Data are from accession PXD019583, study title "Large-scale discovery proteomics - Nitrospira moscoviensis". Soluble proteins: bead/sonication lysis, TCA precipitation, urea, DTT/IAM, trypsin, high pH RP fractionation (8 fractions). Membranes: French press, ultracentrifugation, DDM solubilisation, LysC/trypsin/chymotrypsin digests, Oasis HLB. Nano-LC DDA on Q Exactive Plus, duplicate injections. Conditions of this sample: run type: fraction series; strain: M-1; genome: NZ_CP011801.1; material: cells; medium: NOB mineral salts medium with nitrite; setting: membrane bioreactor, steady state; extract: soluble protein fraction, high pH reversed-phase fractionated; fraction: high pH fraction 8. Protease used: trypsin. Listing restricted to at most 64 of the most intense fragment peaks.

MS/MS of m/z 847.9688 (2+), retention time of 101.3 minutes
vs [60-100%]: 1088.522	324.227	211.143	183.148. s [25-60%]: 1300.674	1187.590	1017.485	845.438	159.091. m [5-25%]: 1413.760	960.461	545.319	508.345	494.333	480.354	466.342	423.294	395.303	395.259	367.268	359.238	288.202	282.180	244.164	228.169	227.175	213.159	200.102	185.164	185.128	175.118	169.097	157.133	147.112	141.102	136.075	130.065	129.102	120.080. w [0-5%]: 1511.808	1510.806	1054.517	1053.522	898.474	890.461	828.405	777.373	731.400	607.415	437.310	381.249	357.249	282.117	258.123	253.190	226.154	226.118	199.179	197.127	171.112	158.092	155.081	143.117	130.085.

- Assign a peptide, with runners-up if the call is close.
  LAPLLVAGDNWWALR
Reliability: 99%

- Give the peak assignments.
  175.118 = y1 | 288.202 = y2 | 359.238 = y3 | 545.319 = y4 | 731.400 = y5 | 845.438 = y6 | 960.461 = y7 | 1017.485 = y8 | 1088.522 = y9 | 1187.590 = y10 | 1300.674 = y11 | 1413.760 = y12 | 1510.806 = y13 | 185.128 = b2 | 282.180 = b3 | 508.345 = b5 | 607.415 = b6 | 158.092 = y1-17 | 828.405 = y6-17 | 157.133 = a2 | 480.354 = a5 | 141.102 = internal AP-28 | 143.117 = internal VA-28 | 169.097 = internal AP | 171.112 = internal VA | 183.148 = internal PL-28 | 185.164 = internal LV-28 | 199.179 = internal LL-28 | 211.143 = internal PL | 213.159 = internal LV | 227.175 = internal LL | 258.123 = internal WA | 324.227 = internal PLL | 423.294 = internal PLLV | 494.333 = internal PLLVA | 159.091 = immonium W | 1511.808 = y13 iso1

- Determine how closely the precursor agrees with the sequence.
  A theoretical m/z of 847.9725 puts the error at -4.3 ppm.

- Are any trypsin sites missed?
  No, none.